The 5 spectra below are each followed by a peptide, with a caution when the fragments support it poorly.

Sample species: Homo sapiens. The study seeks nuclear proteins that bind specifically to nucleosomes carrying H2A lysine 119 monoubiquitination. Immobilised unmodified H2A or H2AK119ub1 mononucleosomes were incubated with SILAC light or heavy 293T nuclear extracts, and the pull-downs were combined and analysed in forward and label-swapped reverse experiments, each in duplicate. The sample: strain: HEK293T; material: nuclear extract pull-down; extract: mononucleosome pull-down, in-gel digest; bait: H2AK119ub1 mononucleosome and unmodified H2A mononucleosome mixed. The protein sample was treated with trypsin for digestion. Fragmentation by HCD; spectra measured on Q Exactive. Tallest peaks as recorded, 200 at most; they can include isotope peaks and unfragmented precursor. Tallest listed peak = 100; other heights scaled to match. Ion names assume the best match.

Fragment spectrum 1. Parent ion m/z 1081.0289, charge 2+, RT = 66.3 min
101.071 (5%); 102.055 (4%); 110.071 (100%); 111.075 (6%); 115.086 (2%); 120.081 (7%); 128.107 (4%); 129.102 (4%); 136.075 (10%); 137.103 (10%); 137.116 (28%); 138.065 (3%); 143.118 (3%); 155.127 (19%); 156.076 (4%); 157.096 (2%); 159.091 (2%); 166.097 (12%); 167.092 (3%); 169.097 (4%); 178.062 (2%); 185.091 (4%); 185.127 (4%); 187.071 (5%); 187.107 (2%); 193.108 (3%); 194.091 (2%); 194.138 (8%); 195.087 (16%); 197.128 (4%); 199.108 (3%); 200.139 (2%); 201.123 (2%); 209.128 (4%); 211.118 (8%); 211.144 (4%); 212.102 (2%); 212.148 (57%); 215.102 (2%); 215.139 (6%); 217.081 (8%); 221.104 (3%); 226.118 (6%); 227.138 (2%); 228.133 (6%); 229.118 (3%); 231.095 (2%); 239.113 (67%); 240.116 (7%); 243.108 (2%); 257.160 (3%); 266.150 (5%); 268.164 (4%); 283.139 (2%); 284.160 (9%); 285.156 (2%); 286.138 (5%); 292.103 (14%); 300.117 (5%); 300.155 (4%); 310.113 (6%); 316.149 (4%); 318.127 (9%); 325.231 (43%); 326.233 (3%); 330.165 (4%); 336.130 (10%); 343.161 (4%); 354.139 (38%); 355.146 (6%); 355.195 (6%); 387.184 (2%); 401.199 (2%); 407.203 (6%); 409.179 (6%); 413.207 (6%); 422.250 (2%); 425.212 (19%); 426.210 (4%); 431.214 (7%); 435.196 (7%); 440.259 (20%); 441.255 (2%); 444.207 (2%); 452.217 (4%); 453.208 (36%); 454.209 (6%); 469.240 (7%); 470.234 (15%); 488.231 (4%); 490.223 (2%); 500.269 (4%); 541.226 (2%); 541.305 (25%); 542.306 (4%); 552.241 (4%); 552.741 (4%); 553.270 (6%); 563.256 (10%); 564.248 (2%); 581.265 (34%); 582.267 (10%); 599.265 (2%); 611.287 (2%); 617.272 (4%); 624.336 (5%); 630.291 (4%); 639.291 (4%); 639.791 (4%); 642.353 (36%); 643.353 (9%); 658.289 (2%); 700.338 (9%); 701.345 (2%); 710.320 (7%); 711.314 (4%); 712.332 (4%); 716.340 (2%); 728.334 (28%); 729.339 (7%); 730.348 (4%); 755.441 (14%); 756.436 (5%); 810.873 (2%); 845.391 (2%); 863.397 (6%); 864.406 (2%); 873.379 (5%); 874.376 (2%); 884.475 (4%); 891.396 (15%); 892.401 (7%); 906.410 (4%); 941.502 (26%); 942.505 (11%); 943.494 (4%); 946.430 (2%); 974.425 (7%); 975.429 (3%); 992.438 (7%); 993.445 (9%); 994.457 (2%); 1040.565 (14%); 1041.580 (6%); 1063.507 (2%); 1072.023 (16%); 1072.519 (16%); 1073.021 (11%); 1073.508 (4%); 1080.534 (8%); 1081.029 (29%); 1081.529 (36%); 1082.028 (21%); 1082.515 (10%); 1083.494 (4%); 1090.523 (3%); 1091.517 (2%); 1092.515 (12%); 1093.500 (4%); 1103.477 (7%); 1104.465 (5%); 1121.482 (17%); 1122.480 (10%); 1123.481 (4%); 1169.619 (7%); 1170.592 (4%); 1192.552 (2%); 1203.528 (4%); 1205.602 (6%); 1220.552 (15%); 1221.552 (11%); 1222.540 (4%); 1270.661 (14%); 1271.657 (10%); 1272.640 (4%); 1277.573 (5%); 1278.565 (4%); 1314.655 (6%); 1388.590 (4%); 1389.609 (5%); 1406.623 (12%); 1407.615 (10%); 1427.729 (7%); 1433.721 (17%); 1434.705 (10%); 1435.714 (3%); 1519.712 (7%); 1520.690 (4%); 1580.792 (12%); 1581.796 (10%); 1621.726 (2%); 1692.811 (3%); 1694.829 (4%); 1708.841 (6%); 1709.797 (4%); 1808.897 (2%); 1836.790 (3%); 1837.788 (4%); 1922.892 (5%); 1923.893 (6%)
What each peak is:
ion	m/z
y1	155.127
y2	212.148
y3	325.231
y4	440.259
y5	541.305
y6	642.353
y7	755.441
y8	884.475
y9	941.502
y10	1040.565
y11	1169.619
y12	1270.661
y13	1433.721
y14	1580.792
y15	1708.841
b2	239.113
b3	354.139
b4	453.208
b5	581.265
b6	728.334
b7	891.396
b8	992.438
b9	1121.482
b10	1220.552
b11	1277.573
b11++	639.291
b12	1406.623
b13	1519.712
b14++	810.873
y1-H2O	137.116
y2-H2O	194.138
y4-H2O	422.250
y6-H2O	624.336
b2-H2O	221.104
b3-H2O	336.130
b4-H2O	435.196
b5-H2O	563.256
b6-H2O	710.320
b6-NH3	711.314
b7-H2O	873.379
b8-H2O	974.425
b9-H2O	1103.477
b9-NH3	1104.465
b9-H2O++	552.241
b10-NH3	1203.528
b11-H2O++	630.291
b12-H2O	1388.590
b12-NH3	1389.609
a2	211.118
a4	425.212
a5	553.270
a6	700.338
a7	863.397
a10	1192.552
precursor-H2O++	1072.023
precursor++	1081.029
int(VG-CO)	129.102
int(VG)	157.096
int(GE)	187.071
int(DV-CO)	187.107
int(IT-H2O)	197.128
int(VQ-CO)	200.139
int(EV-CO)	201.123
int(DV)	215.102
int(IT)	215.139
int(TD)	217.081
int(VQ)	228.133
int(EV)	229.118
int(TE)	231.095
int(EVG)	286.138
int(TTD-H2O)	300.117
int(GEI)	300.155
int(TDV)	316.149
int(TTD)	318.127
int(TEV)	330.165
int(DVQ)	343.161
int(TEVG)	387.184
int(GEIT)	401.199
int(ITTD)	431.214
int(TDVQ)	444.207
int(FYTE)	541.226
immonium Q	101.071
immonium E	102.055
immonium H	110.071
immonium F	120.081
immonium Y	136.075
immonium H M+1	111.075
b2 M+1	240.116
y3 M+1	326.233
b3 M+1	355.146
b4 M+1	454.209
y5 M+1	542.306
b9-H2O++ M+1	552.741
b5 M+1	582.267
b11++ M+1	639.791
y6 M+1	643.353
a6 M+1	701.345
b6 M+1	729.339
b6 M+2	730.348
a7 M+1	864.406
b7-H2O M+1	874.376
b7 M+1	892.401
y9 M+1	942.505
b8-H2O M+1	975.429
b8 M+1	993.445
precursor-H2O++ M+1	1072.519
precursor-H2O++ M+2	1073.021
precursor++ M+1	1081.529
precursor++ M+2	1082.028
b9 M+1	1122.480
b9 M+2	1123.481
b10 M+1	1221.552
y12 M+1	1271.657
b12 M+1	1407.615
y14 M+1	1581.796
First choice: HTDVQFYTEVGEITTDLGK[+8.0142]
Match probability: 99%
Elemental formula: C89[13C]6H145N21[15N]2O34; Mass error: -1.6 ppm

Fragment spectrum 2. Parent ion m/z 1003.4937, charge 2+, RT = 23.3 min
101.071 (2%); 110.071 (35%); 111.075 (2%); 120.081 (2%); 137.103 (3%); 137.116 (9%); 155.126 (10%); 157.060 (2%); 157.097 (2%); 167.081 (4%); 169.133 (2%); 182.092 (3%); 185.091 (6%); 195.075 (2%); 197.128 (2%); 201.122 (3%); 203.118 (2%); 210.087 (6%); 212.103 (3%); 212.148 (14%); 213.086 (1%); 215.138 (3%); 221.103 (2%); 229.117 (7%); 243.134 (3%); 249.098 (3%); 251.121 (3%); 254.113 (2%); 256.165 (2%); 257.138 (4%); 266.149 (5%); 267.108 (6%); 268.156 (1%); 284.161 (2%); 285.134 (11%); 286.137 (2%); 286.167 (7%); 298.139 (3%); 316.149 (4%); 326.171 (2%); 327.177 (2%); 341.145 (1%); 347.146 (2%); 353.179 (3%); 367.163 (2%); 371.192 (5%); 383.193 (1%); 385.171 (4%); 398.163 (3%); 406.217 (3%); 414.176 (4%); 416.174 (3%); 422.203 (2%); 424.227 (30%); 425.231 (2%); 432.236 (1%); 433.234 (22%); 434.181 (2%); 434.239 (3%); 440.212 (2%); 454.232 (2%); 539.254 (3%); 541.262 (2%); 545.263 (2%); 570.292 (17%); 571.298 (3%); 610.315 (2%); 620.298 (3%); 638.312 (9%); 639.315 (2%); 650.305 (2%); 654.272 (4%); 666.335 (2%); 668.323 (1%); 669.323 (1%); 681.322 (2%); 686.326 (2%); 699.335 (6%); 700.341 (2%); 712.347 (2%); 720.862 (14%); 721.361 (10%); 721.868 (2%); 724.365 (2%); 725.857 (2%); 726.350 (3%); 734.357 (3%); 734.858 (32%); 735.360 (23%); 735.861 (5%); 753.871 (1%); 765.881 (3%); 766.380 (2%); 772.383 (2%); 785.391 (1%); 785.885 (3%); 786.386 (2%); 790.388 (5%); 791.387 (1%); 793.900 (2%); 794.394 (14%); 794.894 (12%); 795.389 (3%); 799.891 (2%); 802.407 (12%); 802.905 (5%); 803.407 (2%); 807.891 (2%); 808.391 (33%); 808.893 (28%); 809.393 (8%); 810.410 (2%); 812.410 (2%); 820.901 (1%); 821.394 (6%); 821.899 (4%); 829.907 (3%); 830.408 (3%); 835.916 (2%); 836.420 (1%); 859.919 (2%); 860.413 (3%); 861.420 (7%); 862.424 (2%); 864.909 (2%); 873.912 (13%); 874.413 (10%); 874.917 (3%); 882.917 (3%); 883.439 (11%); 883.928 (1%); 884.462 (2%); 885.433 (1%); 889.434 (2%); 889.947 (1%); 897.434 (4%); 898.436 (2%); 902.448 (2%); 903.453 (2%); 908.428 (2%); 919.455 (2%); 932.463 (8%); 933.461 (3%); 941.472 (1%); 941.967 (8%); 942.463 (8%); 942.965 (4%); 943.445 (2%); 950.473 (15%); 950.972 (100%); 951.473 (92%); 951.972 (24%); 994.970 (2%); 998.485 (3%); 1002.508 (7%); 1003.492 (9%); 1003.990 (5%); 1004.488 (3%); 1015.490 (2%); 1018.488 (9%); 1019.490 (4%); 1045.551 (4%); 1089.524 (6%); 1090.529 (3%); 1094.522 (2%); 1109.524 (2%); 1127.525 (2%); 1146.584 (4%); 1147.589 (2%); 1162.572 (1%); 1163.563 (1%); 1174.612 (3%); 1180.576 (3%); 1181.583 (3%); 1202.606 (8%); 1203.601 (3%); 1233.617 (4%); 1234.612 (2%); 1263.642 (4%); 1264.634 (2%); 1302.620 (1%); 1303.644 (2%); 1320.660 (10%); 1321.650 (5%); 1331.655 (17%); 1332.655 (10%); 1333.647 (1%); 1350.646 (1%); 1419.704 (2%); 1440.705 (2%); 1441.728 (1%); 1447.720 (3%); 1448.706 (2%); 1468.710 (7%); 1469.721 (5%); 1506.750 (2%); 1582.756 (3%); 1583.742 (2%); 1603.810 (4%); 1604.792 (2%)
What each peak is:
ion	m/z
y1	155.126
y2	212.148
y4	424.227
y5	539.254
y6	654.272
y7	790.388
y8	861.420
y9	932.463
y10	1045.551
y11	1146.584
y12	1233.617
y13	1320.660
y14	1419.704
y15	1506.750
y15++	753.871
y16	1603.810
y16++	802.407
y18++	889.434
b2	229.117
b3	316.149
b7	686.326
b16	1582.756
y1-H2O	137.116
y4-H2O	406.217
y7-H2O	772.383
y13-NH3	1303.644
y16-NH3++	793.900
b3-H2O	298.139
b4-H2O	385.171
b7-H2O	668.323
b10-H2O	943.445
b15-NH3++	725.857
a2	201.122
precursor-NH3++	994.970
precursor++	1003.492
int(LAA)	256.165
int(PSV-H2O)	266.149
int(PSV)	284.161
int(SPSV)	371.192
y4 M+1	425.231
b7-H2O M+1	669.323
y7 M+1	791.387
y16++ M+1	802.905
y16++ M+2	803.407
y8 M+1	862.424
y9 M+1	933.461
precursor++ M+1	1003.990
precursor++ M+2	1004.488
y11 M+1	1147.589
y12 M+1	1234.612
First choice: LDSSPSVSSTLAAK[+8.0142]DDPDGK[+8.0142]
Match probability: 99%
Elemental formula: C70[13C]12H136N18[15N]4O35; Mass error: -4.7 ppm

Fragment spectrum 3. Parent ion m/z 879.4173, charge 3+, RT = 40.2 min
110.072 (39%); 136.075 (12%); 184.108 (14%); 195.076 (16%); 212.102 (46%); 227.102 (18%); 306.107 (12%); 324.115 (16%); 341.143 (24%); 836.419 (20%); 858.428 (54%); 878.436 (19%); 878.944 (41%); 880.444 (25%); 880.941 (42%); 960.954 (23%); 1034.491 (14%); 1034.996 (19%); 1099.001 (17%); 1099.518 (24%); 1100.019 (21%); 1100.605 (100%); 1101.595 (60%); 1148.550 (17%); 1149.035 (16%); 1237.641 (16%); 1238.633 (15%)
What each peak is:
ion	m/z
y9	1100.605
y10	1237.641
y16++	960.954
y17++	1034.491
y18++	1099.001
y19++	1148.550
b2	212.102
b3	341.143
b2-NH3	195.076
b3-NH3	324.115
a2	184.108
int(PE)	227.102
immonium H	110.072
immonium Y	136.075
y17++ M+1	1034.996
First choice: NPEVEFC[+57.0215]GYTTTHPSE[+57.0215]SKINLR
Match probability: 20%
Not ruled out: NPEVEFC[+57.0215]GYTTTHPSESK[+57.0215]INLR - 15%

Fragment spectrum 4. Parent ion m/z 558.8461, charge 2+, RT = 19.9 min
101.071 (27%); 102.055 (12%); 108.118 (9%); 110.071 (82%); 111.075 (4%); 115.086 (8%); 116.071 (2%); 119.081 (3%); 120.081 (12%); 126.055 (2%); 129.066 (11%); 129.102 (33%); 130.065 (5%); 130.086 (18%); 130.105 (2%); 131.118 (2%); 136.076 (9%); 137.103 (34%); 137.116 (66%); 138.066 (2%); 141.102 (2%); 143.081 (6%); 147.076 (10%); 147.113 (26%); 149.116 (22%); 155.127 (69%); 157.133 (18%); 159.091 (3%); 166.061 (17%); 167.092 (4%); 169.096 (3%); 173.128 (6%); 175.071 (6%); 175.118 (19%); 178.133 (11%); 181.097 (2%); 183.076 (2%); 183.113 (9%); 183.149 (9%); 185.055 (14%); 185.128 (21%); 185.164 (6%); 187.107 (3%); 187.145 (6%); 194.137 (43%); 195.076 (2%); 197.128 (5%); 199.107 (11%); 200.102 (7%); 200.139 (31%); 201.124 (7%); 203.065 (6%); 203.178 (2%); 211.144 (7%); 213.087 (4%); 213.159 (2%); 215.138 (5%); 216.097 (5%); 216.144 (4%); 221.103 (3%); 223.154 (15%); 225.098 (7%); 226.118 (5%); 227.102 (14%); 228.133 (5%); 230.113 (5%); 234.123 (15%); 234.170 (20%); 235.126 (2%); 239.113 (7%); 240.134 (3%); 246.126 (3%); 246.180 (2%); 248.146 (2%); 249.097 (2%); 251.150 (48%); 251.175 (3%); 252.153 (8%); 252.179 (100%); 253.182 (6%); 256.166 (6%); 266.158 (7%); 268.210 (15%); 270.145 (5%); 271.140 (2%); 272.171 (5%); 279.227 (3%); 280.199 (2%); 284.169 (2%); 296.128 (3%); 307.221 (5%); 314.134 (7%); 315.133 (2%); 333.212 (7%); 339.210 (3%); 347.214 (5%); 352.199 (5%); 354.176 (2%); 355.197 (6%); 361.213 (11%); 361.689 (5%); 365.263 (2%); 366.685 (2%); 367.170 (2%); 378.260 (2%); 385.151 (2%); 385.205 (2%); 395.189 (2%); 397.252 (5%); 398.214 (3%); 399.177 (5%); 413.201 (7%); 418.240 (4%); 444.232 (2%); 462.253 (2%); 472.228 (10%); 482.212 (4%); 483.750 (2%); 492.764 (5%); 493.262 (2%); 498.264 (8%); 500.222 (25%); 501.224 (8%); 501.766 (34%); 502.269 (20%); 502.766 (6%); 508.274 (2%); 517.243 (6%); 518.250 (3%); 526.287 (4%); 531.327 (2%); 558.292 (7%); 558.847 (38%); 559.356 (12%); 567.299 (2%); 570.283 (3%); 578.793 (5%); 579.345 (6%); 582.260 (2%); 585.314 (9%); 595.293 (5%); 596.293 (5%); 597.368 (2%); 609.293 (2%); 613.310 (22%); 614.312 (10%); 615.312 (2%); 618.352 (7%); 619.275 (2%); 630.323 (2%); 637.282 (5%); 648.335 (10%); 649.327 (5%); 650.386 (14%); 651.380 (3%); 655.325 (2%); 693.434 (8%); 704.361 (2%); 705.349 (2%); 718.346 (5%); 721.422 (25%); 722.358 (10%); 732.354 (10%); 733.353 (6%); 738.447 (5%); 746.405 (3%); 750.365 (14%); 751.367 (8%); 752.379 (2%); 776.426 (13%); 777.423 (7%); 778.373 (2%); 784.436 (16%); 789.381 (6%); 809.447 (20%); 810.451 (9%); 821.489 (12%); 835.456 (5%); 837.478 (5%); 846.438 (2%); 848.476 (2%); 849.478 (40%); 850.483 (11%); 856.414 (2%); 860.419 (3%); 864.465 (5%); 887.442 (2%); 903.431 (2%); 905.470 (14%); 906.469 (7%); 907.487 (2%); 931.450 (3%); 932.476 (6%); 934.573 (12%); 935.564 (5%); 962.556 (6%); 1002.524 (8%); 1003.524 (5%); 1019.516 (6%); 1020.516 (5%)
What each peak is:
ion	m/z
y1	155.127
y2	268.210
y8	837.478
b2	280.199
b5	579.345
b6	650.386
b7	721.422
b7++	361.213
b8	849.478
b9	962.556
y1-H2O	137.116
y3-H2O	378.260
a8	821.489
a9	934.573
precursor++	558.847
immonium Q	101.071
immonium E	102.055
b8 M+1	850.483
First choice: LR[+10.0083]GLEAAQIK[+8.0142]
Match probability: 70%

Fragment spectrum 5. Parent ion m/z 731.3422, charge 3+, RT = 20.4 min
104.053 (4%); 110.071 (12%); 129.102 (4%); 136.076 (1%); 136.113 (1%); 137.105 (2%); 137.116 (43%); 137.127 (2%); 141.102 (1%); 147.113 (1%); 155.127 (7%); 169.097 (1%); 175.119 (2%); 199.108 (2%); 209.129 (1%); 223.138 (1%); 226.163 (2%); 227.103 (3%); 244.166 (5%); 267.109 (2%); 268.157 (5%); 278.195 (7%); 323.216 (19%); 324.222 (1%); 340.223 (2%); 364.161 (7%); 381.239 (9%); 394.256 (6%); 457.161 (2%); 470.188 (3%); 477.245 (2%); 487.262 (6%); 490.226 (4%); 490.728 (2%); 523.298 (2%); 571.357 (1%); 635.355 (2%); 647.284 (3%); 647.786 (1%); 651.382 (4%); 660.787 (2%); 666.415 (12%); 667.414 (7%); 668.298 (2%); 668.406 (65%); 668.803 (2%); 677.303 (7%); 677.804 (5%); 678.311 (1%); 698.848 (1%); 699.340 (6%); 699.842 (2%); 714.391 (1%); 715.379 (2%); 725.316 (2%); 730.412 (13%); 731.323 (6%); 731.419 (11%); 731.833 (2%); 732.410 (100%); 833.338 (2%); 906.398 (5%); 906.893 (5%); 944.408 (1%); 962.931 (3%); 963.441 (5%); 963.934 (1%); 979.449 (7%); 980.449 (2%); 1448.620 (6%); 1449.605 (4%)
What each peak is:
ion	m/z
y1	155.127
y2	226.163
y3	323.216
y4	394.256
y5	523.298
y9	979.449
y9++	490.226
y14	1448.620
y17++	906.398
y18++	962.931
b2	268.157
b3	381.239
y1-H2O	137.116
int(PEH)	364.161
int(PEGGE)	470.188
int(LPEH)	477.245
immonium M	104.053
immonium H	110.071
y3 M+1	324.222
y9++ M+1	490.728
y17++ M+1	906.893
y9 M+1	980.449
First choice: MK[+8.0142]LPEHPEGGEPEDDEAPAK[+8.0142]
Match probability: 90%
Elemental formula: C80[13C]12H142N20[15N]4O35S; Mass error: -1.2 ppm